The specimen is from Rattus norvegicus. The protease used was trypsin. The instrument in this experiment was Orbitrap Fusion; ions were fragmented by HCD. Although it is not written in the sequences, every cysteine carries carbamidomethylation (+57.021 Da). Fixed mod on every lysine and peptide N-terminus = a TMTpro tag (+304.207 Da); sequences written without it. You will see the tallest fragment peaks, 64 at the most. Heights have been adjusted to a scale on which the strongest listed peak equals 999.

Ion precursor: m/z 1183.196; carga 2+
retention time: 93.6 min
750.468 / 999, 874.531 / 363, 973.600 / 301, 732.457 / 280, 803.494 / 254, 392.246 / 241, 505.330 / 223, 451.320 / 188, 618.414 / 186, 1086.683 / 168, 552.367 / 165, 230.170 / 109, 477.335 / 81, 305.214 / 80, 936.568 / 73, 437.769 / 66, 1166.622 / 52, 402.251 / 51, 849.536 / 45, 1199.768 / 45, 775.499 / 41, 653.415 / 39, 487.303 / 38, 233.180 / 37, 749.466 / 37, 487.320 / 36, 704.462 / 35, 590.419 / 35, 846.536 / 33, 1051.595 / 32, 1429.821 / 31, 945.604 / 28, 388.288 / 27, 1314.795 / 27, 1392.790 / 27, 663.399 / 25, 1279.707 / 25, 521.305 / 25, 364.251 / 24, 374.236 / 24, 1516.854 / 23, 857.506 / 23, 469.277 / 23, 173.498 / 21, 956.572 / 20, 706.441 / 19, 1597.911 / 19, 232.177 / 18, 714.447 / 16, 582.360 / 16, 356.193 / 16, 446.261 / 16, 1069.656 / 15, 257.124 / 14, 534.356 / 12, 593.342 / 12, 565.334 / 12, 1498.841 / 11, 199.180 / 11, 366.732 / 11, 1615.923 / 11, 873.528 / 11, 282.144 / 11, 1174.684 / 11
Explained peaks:
m/z 451.32: y1
m/z 552.37: y2
m/z 653.42: y3
m/z 750.47: y4
m/z 849.54: y5
m/z 936.57: y6
m/z 1051.60: y7
m/z 1166.62: y8
m/z 1279.71: y9
m/z 1392.79: y10
m/z 392.25: b1
m/z 505.33: b2
m/z 618.41: b3
m/z 732.46: b4
m/z 803.49: b5
m/z 874.53: b6
m/z 973.60: b7
m/z 1086.68: b8
m/z 1199.77: b9
m/z 1314.80: b10
m/z 1429.82: b11
m/z 1516.85: b12
m/z 1615.92: b13
m/z 534.36: y2-H2O
m/z 487.32: b2-H2O
m/z 714.45: b4-H2O
m/z 857.51: b6-NH3
m/z 956.57: b7-NH3
m/z 1069.66: b8-NH3
m/z 1498.84: b12-H2O
m/z 1597.91: b13-H2O
m/z 364.25: a1
m/z 477.34: a2
m/z 590.42: a3
m/z 704.46: a4
m/z 775.50: a5
m/z 846.54: a6
m/z 945.60: a7
m/z 1174.68: precursor-NH3^2
m/z 257.12: NAA internal
m/z 356.19: NAAV internal
m/z 305.21: whole tag
Top candidate: SILNAAVLIDDSVPTTK (very high, 99%)
Elemental formula: C93[13C]14H183N21[15N]4O33; Theoretical neutral mass: 2364.3761 Da; Bond coverage: 16 of 16; Protein match: UBX domain-containing protein 2B (Ubxn2b, P0C627); Stretches of unproven order: none